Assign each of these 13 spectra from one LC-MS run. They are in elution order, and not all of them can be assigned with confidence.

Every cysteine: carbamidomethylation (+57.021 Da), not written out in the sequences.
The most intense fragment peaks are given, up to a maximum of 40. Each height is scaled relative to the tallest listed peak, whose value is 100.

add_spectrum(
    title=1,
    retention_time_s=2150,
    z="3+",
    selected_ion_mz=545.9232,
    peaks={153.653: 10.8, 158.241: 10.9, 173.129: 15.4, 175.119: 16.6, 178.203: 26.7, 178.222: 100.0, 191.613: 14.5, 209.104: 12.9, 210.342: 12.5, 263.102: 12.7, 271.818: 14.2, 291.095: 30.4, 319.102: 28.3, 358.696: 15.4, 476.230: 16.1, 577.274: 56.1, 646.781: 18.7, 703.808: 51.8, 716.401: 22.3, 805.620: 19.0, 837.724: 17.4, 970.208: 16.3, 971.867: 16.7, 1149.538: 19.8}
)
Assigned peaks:
y1 175.119
y3 476.230
y4 577.274
y9 1149.538
y11^2+ 703.808
y10-NH3^2+ 646.781
Interpretation: KTPCGEGSK[GG]TWDR, strong
Formula: C67H106N22O24S
Cleavages seen: 5 of 12

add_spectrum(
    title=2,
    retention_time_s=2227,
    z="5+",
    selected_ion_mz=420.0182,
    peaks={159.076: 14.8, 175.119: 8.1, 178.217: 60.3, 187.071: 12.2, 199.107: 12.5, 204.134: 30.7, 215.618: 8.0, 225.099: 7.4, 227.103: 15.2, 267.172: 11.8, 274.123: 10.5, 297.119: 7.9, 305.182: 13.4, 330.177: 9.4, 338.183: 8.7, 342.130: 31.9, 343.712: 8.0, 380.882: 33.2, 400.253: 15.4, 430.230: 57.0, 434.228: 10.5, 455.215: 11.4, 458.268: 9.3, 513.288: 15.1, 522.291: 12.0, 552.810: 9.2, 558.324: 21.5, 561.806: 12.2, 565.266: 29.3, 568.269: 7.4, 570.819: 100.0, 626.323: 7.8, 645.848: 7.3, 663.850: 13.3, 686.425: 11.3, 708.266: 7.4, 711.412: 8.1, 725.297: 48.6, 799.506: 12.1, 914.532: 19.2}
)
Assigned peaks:
y2 204.134
y4 430.230
y4^2+ 215.618
y5 558.324
y6 686.425
y6^2+ 343.712
y7 799.506
y7^2+ 400.253
y7^3+ 267.172
y8 914.532
y9^2+ 522.291
y10^2+ 570.819
y10^3+ 380.882
y12^2+ 663.850
y9-H2O^2+ 513.288
y10-H2O^2+ 561.806
y11-H2O^2+ 626.323
internal GE-CO 159.076
internal GE 187.071
internal EP-CO 199.107
internal EP 227.103
internal PED 342.130
internal PEDL 455.215
Interpretation: VGK[GG]NEQGEPEDLKKPEGK, very strong
Formula: C88H146N26O33
Cleavages seen: 9 of 17

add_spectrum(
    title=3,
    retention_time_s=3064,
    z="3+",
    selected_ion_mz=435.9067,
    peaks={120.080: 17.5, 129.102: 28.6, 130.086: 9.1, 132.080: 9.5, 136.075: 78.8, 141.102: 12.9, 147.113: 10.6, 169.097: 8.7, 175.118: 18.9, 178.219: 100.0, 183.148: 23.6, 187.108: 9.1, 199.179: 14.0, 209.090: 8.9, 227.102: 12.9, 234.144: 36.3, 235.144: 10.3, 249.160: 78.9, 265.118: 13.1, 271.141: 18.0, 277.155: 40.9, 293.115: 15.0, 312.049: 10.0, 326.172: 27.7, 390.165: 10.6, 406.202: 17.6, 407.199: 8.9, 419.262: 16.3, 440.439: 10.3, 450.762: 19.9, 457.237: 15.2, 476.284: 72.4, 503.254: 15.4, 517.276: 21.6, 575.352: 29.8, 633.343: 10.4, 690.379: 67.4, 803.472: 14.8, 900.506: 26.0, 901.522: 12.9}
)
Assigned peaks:
y1 147.113
y2 234.144
y3 476.284
y4 575.352
y5 690.379
y6 803.472
y7 900.506
y7^2+ 450.762
b2 277.155
b3 406.202
b4 503.254
y1-H2O 129.102
y1-NH3 130.086
a2 249.160
internal EP 227.102
internal YE-CO 265.118
internal YE 293.115
internal PLD 326.172
internal YEP 390.165
immonium Y 136.075
Interpretation: IYEPLDVK[GG]SK, very strong
Formula: C59H96N14O19
Cleavages seen: 8 of 9

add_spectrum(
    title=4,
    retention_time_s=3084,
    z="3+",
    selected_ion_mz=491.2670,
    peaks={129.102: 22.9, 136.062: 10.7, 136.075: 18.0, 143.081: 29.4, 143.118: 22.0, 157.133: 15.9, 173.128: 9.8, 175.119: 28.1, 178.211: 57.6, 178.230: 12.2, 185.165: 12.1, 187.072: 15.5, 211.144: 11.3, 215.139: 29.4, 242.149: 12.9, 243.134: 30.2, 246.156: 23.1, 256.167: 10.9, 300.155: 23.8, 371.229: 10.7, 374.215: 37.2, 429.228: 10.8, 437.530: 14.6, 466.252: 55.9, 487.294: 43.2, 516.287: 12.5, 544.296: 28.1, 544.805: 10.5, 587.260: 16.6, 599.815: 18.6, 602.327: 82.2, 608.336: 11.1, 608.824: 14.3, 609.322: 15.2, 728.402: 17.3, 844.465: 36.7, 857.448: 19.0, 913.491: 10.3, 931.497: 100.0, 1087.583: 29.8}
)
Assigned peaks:
y1 175.119
y2 246.156
y3 374.215
y4 487.294
y5 602.327
y6 844.465
y7 931.497
y7^2+ 466.252
y9 1087.583
y9^2+ 544.296
y10^2+ 608.824
b2 143.081
b3 256.167
y7-H2O 913.491
y10-H2O^2+ 599.815
internal EG 187.072
internal LE-CO 215.139
internal LQ 242.149
internal LE 243.134
internal LEG 300.155
y10^2+ M+1 609.322
Interpretation: AALEGVSK[GG]DLQAR, very strong
Formula: C61H106N20O22
Cleavages seen: 10 of 12

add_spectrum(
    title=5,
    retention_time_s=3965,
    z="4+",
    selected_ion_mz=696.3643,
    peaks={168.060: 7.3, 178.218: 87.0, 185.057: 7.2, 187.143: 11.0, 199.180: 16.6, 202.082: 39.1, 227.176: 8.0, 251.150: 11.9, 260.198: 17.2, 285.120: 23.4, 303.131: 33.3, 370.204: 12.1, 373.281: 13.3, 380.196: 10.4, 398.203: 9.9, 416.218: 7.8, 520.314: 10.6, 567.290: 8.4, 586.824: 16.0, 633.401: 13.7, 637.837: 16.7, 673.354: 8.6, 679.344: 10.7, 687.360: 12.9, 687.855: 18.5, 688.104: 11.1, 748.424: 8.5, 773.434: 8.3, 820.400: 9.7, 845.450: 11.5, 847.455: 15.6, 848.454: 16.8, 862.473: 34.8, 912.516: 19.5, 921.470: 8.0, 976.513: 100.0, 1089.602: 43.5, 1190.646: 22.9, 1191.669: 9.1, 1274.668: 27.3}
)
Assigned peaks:
y2 260.198
y7 848.454
y8 976.513
y9 1089.602
y22^3+ 847.455
b6 673.354
b8^2+ 416.218
Interpretation: ELTSKNSALEYQLSEIQKSNMQIK, strong
Formula: C119H200N32O42S
Cleavages seen: 7 of 23

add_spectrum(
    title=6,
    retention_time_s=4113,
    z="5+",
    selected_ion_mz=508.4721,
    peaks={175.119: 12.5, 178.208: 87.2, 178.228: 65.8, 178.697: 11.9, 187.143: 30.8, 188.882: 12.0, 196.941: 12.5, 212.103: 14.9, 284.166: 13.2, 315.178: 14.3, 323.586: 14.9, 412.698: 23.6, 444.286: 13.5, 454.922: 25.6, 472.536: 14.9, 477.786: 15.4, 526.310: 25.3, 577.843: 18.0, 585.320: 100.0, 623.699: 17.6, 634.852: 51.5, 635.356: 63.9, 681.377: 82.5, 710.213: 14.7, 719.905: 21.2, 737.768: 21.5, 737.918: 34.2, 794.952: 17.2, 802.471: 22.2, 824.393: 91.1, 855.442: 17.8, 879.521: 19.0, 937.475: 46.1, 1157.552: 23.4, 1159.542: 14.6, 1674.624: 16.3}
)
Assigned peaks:
y3 526.310
y9^2+ 585.320
y10^2+ 634.852
y12^2+ 719.905
b9 824.393
b9^2+ 412.698
b10 937.475
b12 1157.552
y10^2+ M+1 635.356
Interpretation: VGSHITGGDIYGIVSENSLIK[GG]HK, moderate; or VGSHITGGDIYGIVSENSLIKHK[GG], very weak

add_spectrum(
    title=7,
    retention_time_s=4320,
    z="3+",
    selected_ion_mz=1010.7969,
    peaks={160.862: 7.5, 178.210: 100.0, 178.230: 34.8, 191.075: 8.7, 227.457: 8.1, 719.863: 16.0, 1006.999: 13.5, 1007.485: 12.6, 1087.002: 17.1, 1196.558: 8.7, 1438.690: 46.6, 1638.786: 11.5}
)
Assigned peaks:
y11 1438.690
y11^2+ 719.863
y13 1638.786
y16^2+ 1006.999
y17^2+ 1087.002
y9-NH3 1196.558
Interpretation: EADTDVQVCPNYSIPQKTDSYFNPK[GG], very weak; or EADTDVQVCPNYSIPQK[GG]TDSYFNPK, very weak

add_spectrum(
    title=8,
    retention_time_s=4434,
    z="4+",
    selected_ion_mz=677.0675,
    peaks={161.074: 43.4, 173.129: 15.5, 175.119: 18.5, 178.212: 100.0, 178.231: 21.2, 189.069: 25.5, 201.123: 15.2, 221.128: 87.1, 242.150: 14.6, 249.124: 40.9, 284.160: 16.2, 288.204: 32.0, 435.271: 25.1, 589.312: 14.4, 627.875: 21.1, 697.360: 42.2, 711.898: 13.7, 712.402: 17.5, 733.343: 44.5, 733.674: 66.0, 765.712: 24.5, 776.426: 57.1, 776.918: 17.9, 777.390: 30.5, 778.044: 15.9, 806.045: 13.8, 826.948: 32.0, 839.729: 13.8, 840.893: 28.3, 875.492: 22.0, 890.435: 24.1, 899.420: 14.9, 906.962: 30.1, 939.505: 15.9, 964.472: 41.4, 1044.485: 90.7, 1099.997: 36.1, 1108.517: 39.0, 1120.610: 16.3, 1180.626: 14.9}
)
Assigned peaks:
y1 175.119
y2 288.204
y3 435.271
y5 697.360
y7 939.505
y10^2+ 711.898
y11^2+ 776.426
y12^2+ 826.948
y13^2+ 906.962
y14^2+ 964.472
y15^2+ 1044.485
y16^2+ 1108.517
y18^3+ 806.045
y19^3+ 839.729
b2 189.069
y16-NH3^2+ 1099.997
a2 161.074
internal SL-CO 173.129
internal SL 201.123
internal LQ 242.150
y10^2+ M+1 712.402
Interpretation: GMTSLQCDCTEK[GG]LQNKFDFLR, moderate; or GMTSLQCDCTEKLQNK[GG]FDFLR, very weak

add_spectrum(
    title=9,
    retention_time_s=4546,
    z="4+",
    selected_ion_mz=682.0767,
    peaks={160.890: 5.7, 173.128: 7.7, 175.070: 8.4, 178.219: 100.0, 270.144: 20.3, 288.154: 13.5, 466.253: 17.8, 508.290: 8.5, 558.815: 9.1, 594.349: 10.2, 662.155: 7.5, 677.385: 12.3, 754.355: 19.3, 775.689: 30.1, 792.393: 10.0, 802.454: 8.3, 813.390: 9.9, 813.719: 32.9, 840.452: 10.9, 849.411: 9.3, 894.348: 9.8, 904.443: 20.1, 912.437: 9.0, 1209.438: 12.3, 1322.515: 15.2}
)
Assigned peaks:
y4 466.253
y5 594.349
y7 904.443
y19^3+ 775.689
y20^3+ 813.390
b2 175.070
b3 288.154
y6-CH4SO 677.385
y7-CH4SO 840.452
b3-H2O 270.144
Interpretation: SSLLGSGDWHQYYDIVYM[Oxidation]KPHGR, strong
Formula: C123H177N33O36S
Cleavages seen: 6 of 22

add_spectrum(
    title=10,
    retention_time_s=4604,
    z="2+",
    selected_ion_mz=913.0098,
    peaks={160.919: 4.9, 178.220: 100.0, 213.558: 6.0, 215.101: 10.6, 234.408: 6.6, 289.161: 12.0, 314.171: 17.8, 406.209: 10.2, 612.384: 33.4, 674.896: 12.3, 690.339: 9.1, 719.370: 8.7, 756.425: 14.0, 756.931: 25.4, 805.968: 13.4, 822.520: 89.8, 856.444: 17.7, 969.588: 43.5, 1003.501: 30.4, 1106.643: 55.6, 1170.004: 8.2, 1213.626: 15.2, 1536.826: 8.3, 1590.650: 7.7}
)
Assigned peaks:
y2 289.161
y5 612.384
y7 822.520
y8 969.588
y9 1106.643
y10^2+ 674.896
y11^2+ 756.425
y12^2+ 805.968
b2 215.101
b3 314.171
b5 719.370
b6 856.444
b7 1003.501
b9 1213.626
internal YK[GG] 406.209
internal YK[GG]HF 690.339
y11^2+ M+1 756.931
Interpretation: DVVYK[GG]HFPIPLINR, very strong
Formula: C86H133N23O21
Cleavages seen: 8 of 13

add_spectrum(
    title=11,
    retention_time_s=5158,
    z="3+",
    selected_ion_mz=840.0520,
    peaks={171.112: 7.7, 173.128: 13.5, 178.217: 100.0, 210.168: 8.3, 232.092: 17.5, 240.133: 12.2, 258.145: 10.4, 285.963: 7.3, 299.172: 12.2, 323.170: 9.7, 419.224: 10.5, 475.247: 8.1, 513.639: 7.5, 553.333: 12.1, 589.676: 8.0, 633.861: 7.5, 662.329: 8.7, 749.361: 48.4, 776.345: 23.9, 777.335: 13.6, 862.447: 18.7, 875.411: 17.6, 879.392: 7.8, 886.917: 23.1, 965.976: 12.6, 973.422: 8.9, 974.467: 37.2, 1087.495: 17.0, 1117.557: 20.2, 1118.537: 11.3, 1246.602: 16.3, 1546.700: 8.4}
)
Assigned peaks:
y3 475.247
y5 776.345
y6 875.411
y7 1117.557
y8 1246.602
y10 1546.700
y12^2+ 886.917
y17^2+ 1087.495
b3 232.092
internal GSI-H2O 240.133
internal GSI 258.145
Interpretation: SGSIGAADSPENWEK[GG]VWDNWR, strong
Formula: C110H156N32O37
Cleavages seen: 9 of 20

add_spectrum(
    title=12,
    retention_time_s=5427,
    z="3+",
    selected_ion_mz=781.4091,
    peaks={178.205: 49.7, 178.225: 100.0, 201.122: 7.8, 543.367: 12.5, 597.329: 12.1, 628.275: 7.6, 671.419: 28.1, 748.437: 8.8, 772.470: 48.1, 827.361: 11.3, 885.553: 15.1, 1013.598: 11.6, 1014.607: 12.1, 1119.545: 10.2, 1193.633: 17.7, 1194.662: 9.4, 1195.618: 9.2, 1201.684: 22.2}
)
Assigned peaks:
y5 543.367
y7 671.419
y8 772.470
y9 885.553
y11 1013.598
y13 1201.684
b6 827.361
y11 M+1 1014.607
Interpretation: GK[GG]EDPWNSITSGALTGAILAAR, strong
Formula: C101H164N30O34
Cleavages seen: 7 of 21

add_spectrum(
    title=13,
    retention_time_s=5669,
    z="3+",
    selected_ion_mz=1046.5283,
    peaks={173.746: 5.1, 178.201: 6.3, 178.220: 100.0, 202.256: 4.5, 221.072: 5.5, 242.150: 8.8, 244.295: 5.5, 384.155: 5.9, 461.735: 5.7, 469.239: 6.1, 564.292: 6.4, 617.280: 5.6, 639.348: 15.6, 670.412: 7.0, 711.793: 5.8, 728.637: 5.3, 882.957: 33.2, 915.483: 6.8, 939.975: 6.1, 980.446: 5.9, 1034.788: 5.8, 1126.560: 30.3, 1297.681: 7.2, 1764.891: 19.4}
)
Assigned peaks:
y6 670.412
y10 1126.560
y15 1764.891
y15^2+ 882.957
b2 242.150
internal PEK[GG] 469.239
internal PEK[GG]GL 639.348
Interpretation: LQSWEETWSLIPEK[GG]GLPEDDPDIVVK, weak

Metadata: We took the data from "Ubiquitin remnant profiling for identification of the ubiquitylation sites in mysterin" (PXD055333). Taxonomy: Homo sapiens. Peptides were produced with trypsin as the protease. The measurements used Orbitrap Fusion Lumos as the mass spectrometer and HCD for fragmentation.